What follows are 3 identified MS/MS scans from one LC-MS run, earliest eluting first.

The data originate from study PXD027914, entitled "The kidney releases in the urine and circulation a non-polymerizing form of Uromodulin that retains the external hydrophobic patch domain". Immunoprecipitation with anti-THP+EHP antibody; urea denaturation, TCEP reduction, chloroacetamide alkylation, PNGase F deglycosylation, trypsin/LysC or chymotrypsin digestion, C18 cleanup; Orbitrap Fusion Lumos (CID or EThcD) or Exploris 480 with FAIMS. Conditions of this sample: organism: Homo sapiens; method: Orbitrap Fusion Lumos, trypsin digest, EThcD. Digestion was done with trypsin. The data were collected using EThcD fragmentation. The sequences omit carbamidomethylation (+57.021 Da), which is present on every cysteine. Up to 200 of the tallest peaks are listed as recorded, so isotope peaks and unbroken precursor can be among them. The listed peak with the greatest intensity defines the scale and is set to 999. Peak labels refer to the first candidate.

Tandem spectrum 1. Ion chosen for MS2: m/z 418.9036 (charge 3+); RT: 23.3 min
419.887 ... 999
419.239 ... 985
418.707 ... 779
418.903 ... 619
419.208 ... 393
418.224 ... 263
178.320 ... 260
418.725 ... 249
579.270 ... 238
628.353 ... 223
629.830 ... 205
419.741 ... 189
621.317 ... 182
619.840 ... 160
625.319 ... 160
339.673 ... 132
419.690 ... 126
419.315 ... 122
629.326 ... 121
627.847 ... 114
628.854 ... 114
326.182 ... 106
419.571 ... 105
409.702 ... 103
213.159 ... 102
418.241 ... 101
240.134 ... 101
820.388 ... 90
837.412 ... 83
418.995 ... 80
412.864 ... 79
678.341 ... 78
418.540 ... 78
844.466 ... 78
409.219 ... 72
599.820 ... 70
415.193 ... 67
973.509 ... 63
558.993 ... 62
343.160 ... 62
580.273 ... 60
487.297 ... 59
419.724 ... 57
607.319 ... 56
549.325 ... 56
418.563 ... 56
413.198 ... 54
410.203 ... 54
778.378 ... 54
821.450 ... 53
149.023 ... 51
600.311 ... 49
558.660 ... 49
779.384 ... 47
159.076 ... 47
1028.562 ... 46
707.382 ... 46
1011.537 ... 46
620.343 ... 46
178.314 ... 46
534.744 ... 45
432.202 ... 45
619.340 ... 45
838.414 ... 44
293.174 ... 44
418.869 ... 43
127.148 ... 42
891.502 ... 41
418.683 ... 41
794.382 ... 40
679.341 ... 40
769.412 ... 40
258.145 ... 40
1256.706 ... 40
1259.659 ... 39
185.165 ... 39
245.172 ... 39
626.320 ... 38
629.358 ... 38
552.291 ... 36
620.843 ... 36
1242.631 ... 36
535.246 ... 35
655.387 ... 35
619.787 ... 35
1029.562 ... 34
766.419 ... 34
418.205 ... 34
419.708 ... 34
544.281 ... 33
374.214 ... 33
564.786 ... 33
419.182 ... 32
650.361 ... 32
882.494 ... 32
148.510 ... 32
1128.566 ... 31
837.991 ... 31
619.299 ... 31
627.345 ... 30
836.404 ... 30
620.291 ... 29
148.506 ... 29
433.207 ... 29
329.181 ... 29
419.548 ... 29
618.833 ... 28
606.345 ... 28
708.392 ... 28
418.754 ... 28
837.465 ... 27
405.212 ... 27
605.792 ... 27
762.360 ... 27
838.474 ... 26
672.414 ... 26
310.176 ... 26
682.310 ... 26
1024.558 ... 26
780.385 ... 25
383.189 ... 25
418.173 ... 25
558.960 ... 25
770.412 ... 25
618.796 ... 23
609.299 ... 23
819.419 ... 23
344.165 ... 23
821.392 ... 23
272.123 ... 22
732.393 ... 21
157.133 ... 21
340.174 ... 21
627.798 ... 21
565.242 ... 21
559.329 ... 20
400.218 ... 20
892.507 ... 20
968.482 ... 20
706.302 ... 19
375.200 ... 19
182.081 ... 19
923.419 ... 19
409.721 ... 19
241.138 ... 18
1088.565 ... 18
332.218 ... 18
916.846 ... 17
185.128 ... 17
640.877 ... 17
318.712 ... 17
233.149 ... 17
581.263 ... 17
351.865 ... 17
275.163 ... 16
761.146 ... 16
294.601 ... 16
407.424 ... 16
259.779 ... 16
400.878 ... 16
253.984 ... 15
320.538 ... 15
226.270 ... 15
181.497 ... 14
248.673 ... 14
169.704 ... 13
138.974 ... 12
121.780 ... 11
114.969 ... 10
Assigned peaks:
549.325 z5
275.163 z5^2
769.412 z7
882.494 z8
1011.537 b9
245.172 c2
374.214 c3
487.297 c4
650.361 c5
707.382 c6
891.502 c8
1028.562 c9
418.903 prec^3
627.847 prec^2
770.412 z7 13C
892.507 c8 13C
1029.562 c9 13C
Peptide matches: {"RAELYGALHKP": "probable, 90%"}
Modifications: none
Calculated monoisotopic mass: 1253.6881 Da
Backbone bonds with an ion: 7 of 10
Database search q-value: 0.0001
Neutral mass: 1253.689 Da
Further peaks fit a co-eluting peptide: ASVFCPR/2 at m/z 418.71, with b2 159.076, b3 258.145, b4 405.212, y3 432.202, b5 565.242, y4 579.270, y5 678.341

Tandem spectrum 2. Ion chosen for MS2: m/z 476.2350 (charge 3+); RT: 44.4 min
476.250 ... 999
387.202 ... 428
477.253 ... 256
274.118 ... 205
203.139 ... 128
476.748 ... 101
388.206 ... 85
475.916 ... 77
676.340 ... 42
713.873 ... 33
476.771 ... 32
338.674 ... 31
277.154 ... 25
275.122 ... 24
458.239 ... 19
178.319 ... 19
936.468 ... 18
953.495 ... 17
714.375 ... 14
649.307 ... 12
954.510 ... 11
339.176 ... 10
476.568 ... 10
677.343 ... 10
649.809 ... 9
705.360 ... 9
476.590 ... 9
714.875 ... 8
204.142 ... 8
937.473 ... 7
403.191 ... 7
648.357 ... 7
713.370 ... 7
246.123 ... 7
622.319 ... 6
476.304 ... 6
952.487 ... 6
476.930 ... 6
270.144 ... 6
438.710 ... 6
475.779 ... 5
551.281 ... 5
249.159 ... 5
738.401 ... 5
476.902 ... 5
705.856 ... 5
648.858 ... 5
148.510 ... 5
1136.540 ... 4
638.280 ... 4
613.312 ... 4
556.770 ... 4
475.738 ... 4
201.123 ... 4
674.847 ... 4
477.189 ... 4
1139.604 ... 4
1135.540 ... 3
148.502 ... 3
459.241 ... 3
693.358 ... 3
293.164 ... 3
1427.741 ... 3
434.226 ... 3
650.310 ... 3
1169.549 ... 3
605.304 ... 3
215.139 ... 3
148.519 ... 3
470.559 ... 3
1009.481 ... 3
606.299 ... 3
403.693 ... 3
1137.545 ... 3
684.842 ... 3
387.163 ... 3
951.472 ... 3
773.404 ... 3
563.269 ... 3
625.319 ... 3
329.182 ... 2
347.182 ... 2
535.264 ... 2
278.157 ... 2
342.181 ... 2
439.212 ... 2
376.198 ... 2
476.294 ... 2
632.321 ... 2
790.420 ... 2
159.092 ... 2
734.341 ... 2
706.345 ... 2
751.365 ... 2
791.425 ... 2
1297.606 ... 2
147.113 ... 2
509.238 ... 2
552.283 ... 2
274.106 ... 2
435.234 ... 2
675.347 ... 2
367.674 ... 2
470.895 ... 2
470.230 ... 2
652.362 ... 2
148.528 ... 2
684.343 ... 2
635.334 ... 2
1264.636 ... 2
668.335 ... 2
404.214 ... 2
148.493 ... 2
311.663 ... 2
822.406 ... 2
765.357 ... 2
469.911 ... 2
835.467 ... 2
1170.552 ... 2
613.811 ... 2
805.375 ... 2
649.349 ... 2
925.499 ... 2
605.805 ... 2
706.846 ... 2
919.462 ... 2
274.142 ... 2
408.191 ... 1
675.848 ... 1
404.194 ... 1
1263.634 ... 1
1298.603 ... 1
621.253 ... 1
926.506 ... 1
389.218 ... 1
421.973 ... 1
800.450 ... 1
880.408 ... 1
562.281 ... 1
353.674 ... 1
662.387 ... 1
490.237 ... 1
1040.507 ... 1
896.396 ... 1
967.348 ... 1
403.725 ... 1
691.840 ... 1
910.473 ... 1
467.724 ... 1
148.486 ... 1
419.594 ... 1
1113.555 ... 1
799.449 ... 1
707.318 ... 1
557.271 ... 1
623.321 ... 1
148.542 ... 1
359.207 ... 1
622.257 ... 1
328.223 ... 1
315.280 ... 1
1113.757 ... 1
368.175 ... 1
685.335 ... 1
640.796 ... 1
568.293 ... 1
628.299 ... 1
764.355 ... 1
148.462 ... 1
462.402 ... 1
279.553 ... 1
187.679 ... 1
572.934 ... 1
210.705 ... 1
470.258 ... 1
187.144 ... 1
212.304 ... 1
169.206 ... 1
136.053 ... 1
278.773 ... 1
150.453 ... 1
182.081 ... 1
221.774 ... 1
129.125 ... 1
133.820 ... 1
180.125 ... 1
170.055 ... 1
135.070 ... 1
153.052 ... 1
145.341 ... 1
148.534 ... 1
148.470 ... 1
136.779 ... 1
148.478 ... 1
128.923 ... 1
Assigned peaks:
147.113 y1
404.214 y3
551.281 y4
622.319 y5
311.663 y5^2
693.358 y6
347.182 y6^2
403.725 y7^2
535.264 z4
606.299 z5
790.420 z7
919.462 z8
1135.540 z10
1263.634 z11
632.321 z11^2
621.253 b5
734.341 b6
367.674 b6^2
805.375 b7
403.191 b7^2
438.710 b8^2
640.796 b11^2
293.164 c2
408.191 c3
509.238 c4
638.280 c5
751.365 c6
822.406 c7
1040.507 c9
1169.549 c10
1297.606 c11
649.307 c11^2
791.425 z7+H
1136.540 z10+H
1264.636 z11+H
706.345 a6
470.230 prec-H2O^3
470.559 prec-NH3^3
368.175 b6^2 13C
403.693 b7^2 13C
404.194 b7^2 13C2
439.212 b8^2 13C
470.895 prec-NH3^3 13C
552.283 y4 13C
622.257 b5 13C
623.321 y5 13C
649.809 c11^2 13C
650.310 c11^2 13C2
1137.545 z10+H 13C
1170.552 c10 13C
1298.603 c11 13C
Peptide matches: {"M[Oxidation]KDTELAAFEQK": "probable, 90%"}
Modifications: oxidation on M1
Calculated monoisotopic mass: 1425.6810 Da
Backbone bonds with an ion: 11 of 11
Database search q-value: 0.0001
Neutral mass: 1425.683 Da

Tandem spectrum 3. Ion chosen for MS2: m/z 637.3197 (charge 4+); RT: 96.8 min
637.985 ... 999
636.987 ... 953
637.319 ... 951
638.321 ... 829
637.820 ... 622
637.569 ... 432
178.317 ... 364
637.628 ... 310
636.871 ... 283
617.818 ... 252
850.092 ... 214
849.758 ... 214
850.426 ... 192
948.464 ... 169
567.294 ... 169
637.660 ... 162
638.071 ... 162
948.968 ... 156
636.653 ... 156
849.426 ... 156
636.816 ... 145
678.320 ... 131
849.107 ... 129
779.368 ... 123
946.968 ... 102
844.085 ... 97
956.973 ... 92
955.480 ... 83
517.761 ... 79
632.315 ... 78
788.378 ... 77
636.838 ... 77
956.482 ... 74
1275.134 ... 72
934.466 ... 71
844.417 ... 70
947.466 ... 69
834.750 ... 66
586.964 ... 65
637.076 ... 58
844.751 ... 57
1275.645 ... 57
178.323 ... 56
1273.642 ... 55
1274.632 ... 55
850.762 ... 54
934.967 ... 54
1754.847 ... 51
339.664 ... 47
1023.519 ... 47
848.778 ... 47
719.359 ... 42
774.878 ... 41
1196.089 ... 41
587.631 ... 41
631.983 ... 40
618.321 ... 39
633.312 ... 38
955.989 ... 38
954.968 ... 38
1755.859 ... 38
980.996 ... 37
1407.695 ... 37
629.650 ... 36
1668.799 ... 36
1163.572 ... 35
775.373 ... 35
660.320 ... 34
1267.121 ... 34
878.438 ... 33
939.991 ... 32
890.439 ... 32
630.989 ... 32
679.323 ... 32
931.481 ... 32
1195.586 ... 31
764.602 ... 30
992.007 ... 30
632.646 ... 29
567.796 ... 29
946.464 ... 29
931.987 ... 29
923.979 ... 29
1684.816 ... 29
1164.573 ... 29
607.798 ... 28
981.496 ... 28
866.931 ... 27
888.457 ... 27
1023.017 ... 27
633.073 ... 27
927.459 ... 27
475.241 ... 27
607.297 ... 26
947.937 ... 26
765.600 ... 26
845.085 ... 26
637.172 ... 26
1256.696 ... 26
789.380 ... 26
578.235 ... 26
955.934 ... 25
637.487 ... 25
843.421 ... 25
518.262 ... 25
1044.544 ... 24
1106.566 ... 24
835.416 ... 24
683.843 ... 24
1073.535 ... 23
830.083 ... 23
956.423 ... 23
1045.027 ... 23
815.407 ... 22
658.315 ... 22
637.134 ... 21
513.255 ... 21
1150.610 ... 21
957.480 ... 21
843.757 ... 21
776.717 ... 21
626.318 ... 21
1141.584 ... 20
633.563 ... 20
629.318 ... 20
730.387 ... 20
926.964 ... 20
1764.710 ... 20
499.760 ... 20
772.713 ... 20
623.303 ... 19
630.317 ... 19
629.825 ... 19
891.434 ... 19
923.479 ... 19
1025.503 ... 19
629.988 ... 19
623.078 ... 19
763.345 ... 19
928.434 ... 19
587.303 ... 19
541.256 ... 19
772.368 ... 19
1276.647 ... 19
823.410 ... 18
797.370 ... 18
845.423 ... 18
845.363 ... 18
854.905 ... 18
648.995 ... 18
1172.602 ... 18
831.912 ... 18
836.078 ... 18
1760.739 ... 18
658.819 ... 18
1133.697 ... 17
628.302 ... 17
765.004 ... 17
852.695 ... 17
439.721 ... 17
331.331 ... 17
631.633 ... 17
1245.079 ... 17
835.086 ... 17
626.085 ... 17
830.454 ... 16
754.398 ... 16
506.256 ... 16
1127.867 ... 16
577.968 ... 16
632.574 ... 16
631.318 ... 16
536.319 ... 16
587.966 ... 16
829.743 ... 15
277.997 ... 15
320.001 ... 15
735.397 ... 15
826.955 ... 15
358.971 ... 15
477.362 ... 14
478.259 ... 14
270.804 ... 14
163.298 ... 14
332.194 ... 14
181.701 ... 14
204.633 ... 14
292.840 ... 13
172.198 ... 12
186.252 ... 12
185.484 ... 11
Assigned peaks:
475.241 y4
660.320 y6
788.378 y7
499.760 y9^2
931.481 y17^2
772.368 z7
866.931 z16^2
923.479 z17^2
992.007 z18^2
1163.572 z21^2
774.878 b14^2
823.410 b15^2
586.964 b16^3
629.650 b17^3
815.407 c7
541.256 c9^2
683.843 c12^2
719.359 c13^2
888.457 c16^2
980.996 c18^2
1045.027 c19^2
1073.535 c20^2
637.319 prec^4
849.426 prec^3
587.303 b16^3 13C
629.988 b17^3 13C
630.317 b17^3 13C2
637.569 prec^4 13C
637.820 prec^4 13C2
638.071 prec^4 13C3
775.373 b14^2 13C
789.380 y7 13C
849.758 prec^3 13C
850.092 prec^3 13C2
850.426 prec^3 13C3
923.979 z17^2 13C
931.987 y17^2 13C
981.496 c18^2 13C
Peptide matches: {"FGDDLHIHEVSVAQPLQGQGWGR": "secure, 99%"}
Modifications: none
Calculated monoisotopic mass: 2545.2462 Da
Backbone bonds with an ion: 14 of 22
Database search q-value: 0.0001
Neutral mass: 2545.250 Da